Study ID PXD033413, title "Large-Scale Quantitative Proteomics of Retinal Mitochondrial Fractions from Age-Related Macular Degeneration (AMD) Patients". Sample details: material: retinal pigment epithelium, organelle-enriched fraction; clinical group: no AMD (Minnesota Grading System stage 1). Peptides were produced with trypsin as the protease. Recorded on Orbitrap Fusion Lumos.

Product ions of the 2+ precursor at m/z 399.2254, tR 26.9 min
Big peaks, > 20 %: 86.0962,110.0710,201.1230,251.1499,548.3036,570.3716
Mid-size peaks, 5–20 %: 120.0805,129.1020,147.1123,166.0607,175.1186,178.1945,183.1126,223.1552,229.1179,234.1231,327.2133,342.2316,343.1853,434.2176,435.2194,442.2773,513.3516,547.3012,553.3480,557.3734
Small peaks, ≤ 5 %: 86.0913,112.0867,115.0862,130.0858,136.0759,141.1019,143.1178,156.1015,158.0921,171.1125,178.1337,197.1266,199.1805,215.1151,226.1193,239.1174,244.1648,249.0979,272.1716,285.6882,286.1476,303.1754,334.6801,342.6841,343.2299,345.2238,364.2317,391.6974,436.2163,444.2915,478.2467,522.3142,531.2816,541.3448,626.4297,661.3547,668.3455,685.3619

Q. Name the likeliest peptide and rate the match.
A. LHIMAGR, 90%; IHLMAGR, 5%
The sequence fits with Ile and with Leu.

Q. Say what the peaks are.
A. 86.0962 is Imm-L/I | 110.0710 is Imm-H | 112.0867 is Imm-R-NH3 | 158.0921 is y1-NH3 | 175.1186 is y1 | 215.1151 is y2-NH3 | 223.1552 is a2 | 251.1499 is b2 | 286.1476 is y3-NH3 | 303.1754 is y3 | 342.6841 is y6^2 | 364.2317 is b3 | 434.2176 is y4 | 547.3012 is y5 | 548.3036 is b5-H2O

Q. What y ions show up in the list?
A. y1, y3, y4, y5 and y6.